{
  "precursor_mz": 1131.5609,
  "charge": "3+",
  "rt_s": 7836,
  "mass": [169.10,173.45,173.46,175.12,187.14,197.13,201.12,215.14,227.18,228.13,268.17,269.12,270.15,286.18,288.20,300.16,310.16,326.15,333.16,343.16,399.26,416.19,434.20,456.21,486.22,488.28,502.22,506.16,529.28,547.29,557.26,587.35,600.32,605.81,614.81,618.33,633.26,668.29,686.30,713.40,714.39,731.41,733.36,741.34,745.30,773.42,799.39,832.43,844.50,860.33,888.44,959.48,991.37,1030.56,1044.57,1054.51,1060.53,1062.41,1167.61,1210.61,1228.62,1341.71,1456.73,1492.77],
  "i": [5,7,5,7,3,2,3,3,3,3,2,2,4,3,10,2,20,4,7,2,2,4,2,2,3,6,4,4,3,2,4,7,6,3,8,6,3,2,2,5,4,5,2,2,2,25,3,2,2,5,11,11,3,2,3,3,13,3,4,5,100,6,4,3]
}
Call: VVAMDLHADQIQGFFDIPLDHMQALPLMAR
Probability correct: 0.60
Other possibilities: something else - 0.40
Peak labels: 175.12 [y1]; 1030.56 [y9]; 1167.61 [y10]; 1492.77 [y13]

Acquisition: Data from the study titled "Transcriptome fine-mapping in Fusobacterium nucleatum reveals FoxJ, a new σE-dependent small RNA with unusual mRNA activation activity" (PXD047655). Sample species: Fusobacterium nucleatum subsp. nucleatum ATCC 23726. Experimental condition: strain: ATCC 23726; material: cells; genome: NZ_CP028109.1. The peptides come from proteins digested with trypsin. Mass spectrometer: Orbitrap Fusion. Fragmentation method: HCD.